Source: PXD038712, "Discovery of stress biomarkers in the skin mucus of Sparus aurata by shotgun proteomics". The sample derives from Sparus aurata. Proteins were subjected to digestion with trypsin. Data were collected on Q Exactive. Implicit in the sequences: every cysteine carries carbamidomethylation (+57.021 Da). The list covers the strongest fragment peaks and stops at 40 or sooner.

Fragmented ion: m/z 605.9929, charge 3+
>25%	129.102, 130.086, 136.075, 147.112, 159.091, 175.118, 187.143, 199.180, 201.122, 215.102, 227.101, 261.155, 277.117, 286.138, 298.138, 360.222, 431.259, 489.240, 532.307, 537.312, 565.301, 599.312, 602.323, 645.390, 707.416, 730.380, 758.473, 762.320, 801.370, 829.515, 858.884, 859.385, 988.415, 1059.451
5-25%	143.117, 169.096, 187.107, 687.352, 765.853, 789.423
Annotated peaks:
175.118,y1
730.380,y6
602.323,y5
489.240,y4
Potential peptides:
- MALQVETLTVQLQGER (probable)
Molecular formula: C77H134N22O26S | Precursor error: +0.5 ppm | Cleavages seen: 4 of 15 | Source protein: Myosin-10-like (myh14, A0A671X9Y8) | Neutral mass: 1814.957 Da | Stretches of unproven order: M1-V10, Q13-E15
Another precursor seems to contribute: KWDTCAPEAILTAVGGK (3+, m/z 606.31): y1 147.112, y3 261.155, y4 360.222, y5 431.259, y6 532.307, y7 645.390, y8 758.473, b6 762.320, y9 829.515, b8 988.415, b9 1059.451